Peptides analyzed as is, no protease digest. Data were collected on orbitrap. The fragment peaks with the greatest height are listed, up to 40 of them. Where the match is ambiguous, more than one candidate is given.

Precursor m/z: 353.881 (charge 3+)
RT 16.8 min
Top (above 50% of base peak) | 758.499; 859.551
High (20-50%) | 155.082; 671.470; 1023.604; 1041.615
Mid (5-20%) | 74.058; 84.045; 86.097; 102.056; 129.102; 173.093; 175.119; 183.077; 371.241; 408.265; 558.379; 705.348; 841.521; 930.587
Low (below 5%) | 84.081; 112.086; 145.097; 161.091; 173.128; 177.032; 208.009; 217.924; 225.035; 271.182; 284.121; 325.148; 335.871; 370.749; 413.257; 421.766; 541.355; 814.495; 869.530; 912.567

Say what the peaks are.
175.12 -> y1+ | 558.38 -> y4+ | 671.47 -> y5+ | 758.50 -> y6+ | 859.55 -> y7+ | 930.59 -> y8+ | 413.26 -> y3-NH3+ | 541.36 -> y4-NH3+ | 271.18 -> y4-NH3++ | 370.75 -> y6-H2O++ | 371.24 -> y6-NH3++ | 421.77 -> y7-NH3++ | 912.57 -> y8-H2O+ | 183.08 -> b2-H2O+ | 284.12 -> b3-H2O+ | 102.06 -> a1+ | 173.09 -> a2+ | 84.05 -> Imm-E-H2O | 84.08 -> Imm-K-NH3 | 86.10 -> Imm-L/I | 112.09 -> Imm-R-NH3

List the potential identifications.
EATSIKRVR [99%]